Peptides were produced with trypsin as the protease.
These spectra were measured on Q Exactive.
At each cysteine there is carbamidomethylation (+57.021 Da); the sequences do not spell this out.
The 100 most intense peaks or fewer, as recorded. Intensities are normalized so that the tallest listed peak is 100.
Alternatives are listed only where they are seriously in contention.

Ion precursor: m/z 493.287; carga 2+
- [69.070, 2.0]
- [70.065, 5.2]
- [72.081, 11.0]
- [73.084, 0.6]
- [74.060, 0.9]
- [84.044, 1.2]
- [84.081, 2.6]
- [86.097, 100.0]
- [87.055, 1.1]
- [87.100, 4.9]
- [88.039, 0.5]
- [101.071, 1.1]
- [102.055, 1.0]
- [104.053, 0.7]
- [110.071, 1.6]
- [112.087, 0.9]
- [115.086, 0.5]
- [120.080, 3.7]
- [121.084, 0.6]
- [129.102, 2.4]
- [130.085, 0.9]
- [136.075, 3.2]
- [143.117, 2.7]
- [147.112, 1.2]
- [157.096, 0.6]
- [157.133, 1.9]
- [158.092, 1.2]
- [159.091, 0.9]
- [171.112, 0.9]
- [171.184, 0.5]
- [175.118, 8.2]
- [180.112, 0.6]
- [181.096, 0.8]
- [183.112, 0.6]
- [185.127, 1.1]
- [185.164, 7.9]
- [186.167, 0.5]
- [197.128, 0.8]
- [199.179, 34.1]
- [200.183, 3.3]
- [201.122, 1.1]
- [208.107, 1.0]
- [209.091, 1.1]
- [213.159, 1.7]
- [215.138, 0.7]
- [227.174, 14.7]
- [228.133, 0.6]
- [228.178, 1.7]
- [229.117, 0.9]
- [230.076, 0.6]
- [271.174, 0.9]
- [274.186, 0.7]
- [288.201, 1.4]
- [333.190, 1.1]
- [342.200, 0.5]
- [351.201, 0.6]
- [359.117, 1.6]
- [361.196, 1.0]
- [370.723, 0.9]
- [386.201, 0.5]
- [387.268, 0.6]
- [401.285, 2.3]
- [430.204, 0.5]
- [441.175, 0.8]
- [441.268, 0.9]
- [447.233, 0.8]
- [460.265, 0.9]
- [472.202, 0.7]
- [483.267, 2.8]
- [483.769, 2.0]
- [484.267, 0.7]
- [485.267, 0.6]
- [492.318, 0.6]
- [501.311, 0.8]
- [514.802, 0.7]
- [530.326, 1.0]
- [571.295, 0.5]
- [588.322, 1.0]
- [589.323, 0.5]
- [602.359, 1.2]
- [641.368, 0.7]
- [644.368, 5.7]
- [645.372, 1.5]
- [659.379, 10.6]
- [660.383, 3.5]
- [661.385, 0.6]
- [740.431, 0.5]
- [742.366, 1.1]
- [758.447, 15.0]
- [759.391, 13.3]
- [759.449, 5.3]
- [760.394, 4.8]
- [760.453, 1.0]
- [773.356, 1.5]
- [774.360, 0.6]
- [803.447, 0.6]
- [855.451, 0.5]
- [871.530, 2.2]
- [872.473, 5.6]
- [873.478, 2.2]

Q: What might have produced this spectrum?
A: ILDNEILR
How sure: 0.99

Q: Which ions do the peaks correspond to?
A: 175.118 y1, 288.201 y2, 401.285 y3, 530.326 y4, 644.368 y5, 759.391 y6, 872.473 y7, 227.174 b2, 342.200 b3, 158.092 y1-NH3, 271.174 y2-NH3, 742.366 y6-NH3, 855.451 y7-NH3, 199.179 a2, 201.122 int LD-CO, 229.117 int LD, 230.076 int DN, 359.117 int DNE, 472.202 int LDNE, 84.044 immonium E-H2O, 86.097 immonium L/I, 87.055 immonium N, 88.039 immonium D, 102.055 immonium E, 112.087 immonium R-NH3, 87.100 immonium L/I M+1, 200.183 a2 M+1, 228.178 b2 M+1, 645.372 y5 M+1, 760.394 y6 M+1, 873.478 y7 M+1
Apparently also in the isolation window: ILVGTNLVR (2+), giving 274.186 y2, 387.268 y3, 501.311 y4, 602.359 y5, 659.379 y6, 758.447 y7, 871.530 y8